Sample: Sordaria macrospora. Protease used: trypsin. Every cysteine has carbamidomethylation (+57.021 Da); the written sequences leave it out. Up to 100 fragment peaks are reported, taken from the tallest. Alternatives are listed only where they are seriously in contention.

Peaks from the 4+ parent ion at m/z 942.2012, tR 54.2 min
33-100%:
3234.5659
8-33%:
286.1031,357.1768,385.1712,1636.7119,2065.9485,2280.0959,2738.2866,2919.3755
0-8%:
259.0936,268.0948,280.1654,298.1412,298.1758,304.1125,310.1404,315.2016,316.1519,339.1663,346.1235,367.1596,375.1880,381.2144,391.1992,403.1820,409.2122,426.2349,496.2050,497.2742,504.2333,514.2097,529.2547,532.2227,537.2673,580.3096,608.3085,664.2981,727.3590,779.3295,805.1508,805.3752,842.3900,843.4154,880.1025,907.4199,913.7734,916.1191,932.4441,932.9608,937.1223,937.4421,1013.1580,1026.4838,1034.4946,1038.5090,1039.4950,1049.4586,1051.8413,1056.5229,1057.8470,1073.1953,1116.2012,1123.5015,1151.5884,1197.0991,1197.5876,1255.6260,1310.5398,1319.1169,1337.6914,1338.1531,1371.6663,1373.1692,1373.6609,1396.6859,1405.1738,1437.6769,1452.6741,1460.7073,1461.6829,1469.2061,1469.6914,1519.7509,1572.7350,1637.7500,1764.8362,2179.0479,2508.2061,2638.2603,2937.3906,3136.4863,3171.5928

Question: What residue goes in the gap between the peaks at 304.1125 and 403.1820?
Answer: The gap comes to 99.0695. The residue that fits is valine (V), residue mass 99.0684.

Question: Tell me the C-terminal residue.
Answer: Residue: lysine (K).

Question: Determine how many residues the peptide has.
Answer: Number of residues: 35.

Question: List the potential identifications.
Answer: ESSVEPTVQATEDLTISDVKPSTEVTDKDM(ox)SDAPK
Certainty: 0.99

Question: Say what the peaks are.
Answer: y3+ at 315.2016; y6+ at 664.2981; y7+ at 779.3295; y8+ at 907.4199; y10+ at 1123.5015; y13+ at 1452.6741; y15+ at 1636.7119; y16+ at 1764.8362; y17++ at 932.4441; y19+ at 2065.9485; y20+ at 2179.0479; y21+ at 2280.0959; y22++ at 1197.0991; y23+ at 2508.2061; y24++ at 1319.1169; y25+ at 2738.2866; y26++ at 1405.1738; y26+++ at 937.1223; y27+ at 2937.3906; y27++ at 1469.2061; y30+ at 3234.5659; b3+ at 304.1125; b4+ at 403.1820; b5+ at 532.2227; y3-NH3+ at 298.1758; y15-CH4SO+ at 1572.7350; y26-CH4SO++ at 1373.1692; y27-H2O+ at 2919.3755; y27-NH3++ at 1460.7073; b3-H2O+ at 286.1031; b4-H2O+ at 385.1712; b5-H2O+ at 514.2097; b14-NH3+ at 1469.6914; b20-H2O++ at 1056.5229; a4+ at 375.1880; a5+ at 504.2333; int. SVE-H2O at 298.1412; int. SVE at 316.1519; int. TED at 346.1235; int. PTVQ at 426.2349; int. PTVQA at 497.2742; y26-CH4SO++ isotope at 1373.6609

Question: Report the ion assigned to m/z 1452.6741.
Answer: Ion: y13+. m/z: 1452.6741. Corresponds to the last 13 residues (TEVTDKDMSDAPK), charge 1+.

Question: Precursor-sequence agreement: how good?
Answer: Against the calculated m/z of 942.1991, the error is +2.2 ppm.